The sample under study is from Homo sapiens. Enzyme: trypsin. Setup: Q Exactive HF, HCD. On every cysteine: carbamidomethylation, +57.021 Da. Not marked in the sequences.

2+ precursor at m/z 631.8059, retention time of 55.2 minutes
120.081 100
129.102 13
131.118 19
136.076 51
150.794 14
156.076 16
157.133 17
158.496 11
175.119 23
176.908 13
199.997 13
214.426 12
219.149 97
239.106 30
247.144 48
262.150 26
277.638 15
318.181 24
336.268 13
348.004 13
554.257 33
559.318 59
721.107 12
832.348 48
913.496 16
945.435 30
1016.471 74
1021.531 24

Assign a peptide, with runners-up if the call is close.
FVALYDYESR (confidence 99%)

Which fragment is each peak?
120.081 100 immonium F
129.102 13 ?
131.118 19 ?
136.076 51 immonium Y
150.794 14 ?
156.076 16 ?
157.133 17 ?
158.496 11 ?
175.119 23 y1
176.908 13 ?
199.997 13 ?
214.426 12 ?
219.149 97 a2
239.106 30 ?
247.144 48 b2
262.150 26 y2
277.638 15 ?
318.181 24 b3
336.268 13 ?
348.004 13 ?
554.257 33 y4
559.318 59 ?
721.107 12 ?
832.348 48 y6
913.496 16 ?
945.435 30 y7
1016.471 74 y8
1021.531 24 ?